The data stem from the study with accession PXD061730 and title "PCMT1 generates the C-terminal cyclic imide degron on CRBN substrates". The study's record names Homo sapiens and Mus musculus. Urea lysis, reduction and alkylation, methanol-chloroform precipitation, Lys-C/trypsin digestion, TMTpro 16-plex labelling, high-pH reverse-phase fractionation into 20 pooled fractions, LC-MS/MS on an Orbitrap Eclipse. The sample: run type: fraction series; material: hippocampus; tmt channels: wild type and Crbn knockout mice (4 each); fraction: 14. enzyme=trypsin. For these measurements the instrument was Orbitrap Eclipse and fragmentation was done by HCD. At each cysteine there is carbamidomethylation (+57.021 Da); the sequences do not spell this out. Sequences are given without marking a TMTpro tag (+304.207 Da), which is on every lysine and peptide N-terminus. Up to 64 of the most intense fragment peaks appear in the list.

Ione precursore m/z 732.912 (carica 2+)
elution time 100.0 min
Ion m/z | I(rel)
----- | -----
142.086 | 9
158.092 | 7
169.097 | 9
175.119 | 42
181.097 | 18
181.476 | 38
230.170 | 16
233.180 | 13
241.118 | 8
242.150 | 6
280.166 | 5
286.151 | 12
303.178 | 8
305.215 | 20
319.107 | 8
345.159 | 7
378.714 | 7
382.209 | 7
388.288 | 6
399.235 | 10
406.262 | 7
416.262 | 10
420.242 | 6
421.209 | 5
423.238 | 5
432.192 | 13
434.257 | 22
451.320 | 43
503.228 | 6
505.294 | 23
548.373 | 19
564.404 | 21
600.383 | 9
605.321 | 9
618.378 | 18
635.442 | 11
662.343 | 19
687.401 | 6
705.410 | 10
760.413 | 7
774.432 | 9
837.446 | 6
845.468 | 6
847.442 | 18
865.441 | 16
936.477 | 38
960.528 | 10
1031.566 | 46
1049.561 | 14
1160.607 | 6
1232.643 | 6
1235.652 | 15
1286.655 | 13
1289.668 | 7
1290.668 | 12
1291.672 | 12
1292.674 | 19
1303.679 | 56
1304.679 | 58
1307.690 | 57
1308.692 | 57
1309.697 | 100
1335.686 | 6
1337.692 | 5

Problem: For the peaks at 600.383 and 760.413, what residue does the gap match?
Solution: Difference 160.030, in line with cysteine (C) with carbamidomethylation (residue mass 160.031).

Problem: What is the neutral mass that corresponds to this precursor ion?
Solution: Using (m/z − 1.00728) × 2, the mass is 1463.809 Da.

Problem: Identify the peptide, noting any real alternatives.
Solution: EALSCAILQR
Posterior probability: 99%
Alternative assignments: none

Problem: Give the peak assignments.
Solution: 1031.566 -> y9, 175.119 -> y1, 936.477 -> b6, 505.294 -> b2, 434.257 -> b1, 305.215 -> cleaved tag, 618.378 -> b3, 847.442 -> y7, 865.441 -> b5, 1049.561 -> b7, 432.192 -> int. ALSC, 286.151 -> y2-NH3, 416.262 -> y3, 960.528 -> y8, 399.235 -> y3-NH3, 705.410 -> b4, 600.383 -> y5, 319.107 -> int. SCA, 303.178 -> y2, 406.262 -> a1, 345.159 -> int. CAI, 760.413 -> y6, 158.092 -> y1-NH3, 687.401 -> b4-H2O, 837.446 -> a5

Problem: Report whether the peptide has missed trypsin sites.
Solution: There are none.